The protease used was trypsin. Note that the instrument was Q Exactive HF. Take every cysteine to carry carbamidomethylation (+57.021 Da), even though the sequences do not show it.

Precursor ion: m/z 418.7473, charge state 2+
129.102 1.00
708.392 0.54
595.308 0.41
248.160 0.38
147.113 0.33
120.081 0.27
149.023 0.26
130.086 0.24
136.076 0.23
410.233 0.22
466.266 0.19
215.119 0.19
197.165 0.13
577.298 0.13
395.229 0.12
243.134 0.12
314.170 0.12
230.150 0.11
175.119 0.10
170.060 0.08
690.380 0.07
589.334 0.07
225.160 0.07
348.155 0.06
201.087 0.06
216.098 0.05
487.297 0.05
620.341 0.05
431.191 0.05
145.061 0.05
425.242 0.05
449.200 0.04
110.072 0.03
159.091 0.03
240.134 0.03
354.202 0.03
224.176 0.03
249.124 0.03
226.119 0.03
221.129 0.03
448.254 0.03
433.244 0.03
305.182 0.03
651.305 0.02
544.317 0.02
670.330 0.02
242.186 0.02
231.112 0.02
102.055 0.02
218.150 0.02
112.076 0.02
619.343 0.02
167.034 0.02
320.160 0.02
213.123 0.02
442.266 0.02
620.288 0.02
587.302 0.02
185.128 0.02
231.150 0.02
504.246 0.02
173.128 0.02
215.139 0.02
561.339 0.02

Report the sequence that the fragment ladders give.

A precursor at m/z 418.7473 with charge 2+ means a neutral mass of 835.480 Da.

y ladder, read from the C-terminal end, beginning with water plus a proton (19.018):
y1 147.113: +128.095 = K
y2 248.160: +101.047 = T
y3 395.229: +147.069 = F
y4 466.266: +71.037 = A
y5 595.308: +129.042 = E
y6 708.392: +113.084 = L/I
How far from the last y ion to MH+? 128.10 = K

Reading the b ions from the N-terminus, with a proton (1.007) as the start:
b2 242.186: +241.179 = a gap consistent with K + L/I
b4 442.266: +200.080 = a gap consistent with A + E
b5 589.334: +147.068 = F
b6 690.380: +101.046 = T
From the last b ion to the whole peptide (MH+ - H2O): 128.10 = K

The matched peptide is KLEAFTK, calculated mass 835.480 Da. Telling L from I takes more than these masses.

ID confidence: 99%
Peak annotations: 102.06 (immonium E), 120.08 (immonium F), 129.10 (y1-H2O+), 130.09 (y1-NH3+), 147.11 (y1+), 201.09 (int. EA), 213.12 (b4-NH3++), 215.14 (int. LE-CO), 221.13 (int. FT-CO), 224.18 (b2-H2O+), 225.16 (b2-NH3+), 230.15 (y2-H2O+), 231.11 (int. FT-H2O), 242.19 (b2+), 243.13 (int. LE), 248.16 (y2+), 249.12 (int. FT), 314.17 (int. LEA), 320.16 (int. AFT), 348.16 (int. EAF), 354.20 (b3-NH3+), 395.23 (y3+), 410.23 (precursor-NH3++), 425.24 (b4-NH3+), 442.27 (b4+), 448.25 (y4-H2O+), 449.20 (int. EAFT), 466.27 (y4+), 561.34 (a5+), 577.30 (y5-H2O+), 589.33 (b5+), 595.31 (y5+), 690.38 (b6+), 708.39 (y6+)